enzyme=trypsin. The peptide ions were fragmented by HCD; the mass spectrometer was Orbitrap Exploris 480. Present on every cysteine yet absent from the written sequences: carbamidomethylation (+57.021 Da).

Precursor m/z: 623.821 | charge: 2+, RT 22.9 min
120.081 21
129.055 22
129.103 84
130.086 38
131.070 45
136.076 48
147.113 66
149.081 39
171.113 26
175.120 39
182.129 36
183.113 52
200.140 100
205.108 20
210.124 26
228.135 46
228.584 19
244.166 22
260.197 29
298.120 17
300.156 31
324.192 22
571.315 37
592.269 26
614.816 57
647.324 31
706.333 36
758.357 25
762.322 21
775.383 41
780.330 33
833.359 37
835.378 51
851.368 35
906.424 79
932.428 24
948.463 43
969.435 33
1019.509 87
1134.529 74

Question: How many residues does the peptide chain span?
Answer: Residues: 10.

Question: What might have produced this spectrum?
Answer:
* QVLMQEEEIK - 99%

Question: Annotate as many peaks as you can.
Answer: y1 147.113; y2 260.197; y5 647.324; y6 775.383; y7 906.424; y8 1019.509; b2 228.135; y1-H2O 129.103; y1-NH3 130.086; y6-NH3 758.357; b2-H2O 210.124; b3-NH3 324.192; b8-H2O 969.435; a2 200.140; p-H2O(2+) 614.816

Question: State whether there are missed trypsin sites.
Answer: No site was missed.

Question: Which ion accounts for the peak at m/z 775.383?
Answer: m/z 775.383 represents y6, namely the last 6 residues (QEEEIK), charge 1+.

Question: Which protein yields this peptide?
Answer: Pericentrin (PCNT, O95613), residues 1556 to 1565.